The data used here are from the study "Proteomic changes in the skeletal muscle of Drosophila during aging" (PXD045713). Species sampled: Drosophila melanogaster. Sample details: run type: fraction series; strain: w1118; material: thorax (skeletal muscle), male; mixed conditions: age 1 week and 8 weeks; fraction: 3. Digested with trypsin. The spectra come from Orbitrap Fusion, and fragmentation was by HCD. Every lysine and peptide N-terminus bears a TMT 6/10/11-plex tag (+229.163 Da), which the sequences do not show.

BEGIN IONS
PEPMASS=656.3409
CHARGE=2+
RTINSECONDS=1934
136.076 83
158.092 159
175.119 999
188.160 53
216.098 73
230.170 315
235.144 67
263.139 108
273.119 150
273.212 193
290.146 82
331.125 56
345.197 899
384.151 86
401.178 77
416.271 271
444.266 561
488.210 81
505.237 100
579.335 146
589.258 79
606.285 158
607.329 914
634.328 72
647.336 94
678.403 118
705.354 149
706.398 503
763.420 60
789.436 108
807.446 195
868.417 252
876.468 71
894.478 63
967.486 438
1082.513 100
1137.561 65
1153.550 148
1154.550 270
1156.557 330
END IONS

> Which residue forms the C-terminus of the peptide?
Arginine, written R.

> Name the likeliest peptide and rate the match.
DVYVTSQDR [0.99]

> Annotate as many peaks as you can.
y1 at 175.119 | y2 at 290.146 | y4 at 505.237 | y5 at 606.285 | y6 at 705.354 | y7 at 868.417 | y8 at 967.486 | b1 at 345.197 | b2 at 444.266 | b3 at 607.329 | b4 at 706.398 | b5 at 807.446 | b6 at 894.478 | b8 at 1137.561 | y1-17 at 158.092 | y2-17 at 273.119 | y3-17 at 401.178 | y4-17 at 488.210 | y5-17 at 589.258 | b5-18 at 789.436 | b6-18 at 876.468 | a2 at 416.271 | a3 at 579.335 | a4 at 678.403 | parent-18^2 at 647.336 | internal SQ at 216.098 | internal VY-28 at 235.144 | internal VY at 263.139 | internal SQD at 331.125 | Imm-Y at 136.076 | cleaved tag at 230.170

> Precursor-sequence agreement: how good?
theoretical_mz=656.3407; error=+0.2 ppm.

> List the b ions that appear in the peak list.
b1, b2, b3, b4, b5, b6 and b8.

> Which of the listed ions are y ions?
y1, y2, y4, y5, y6, y7 and y8.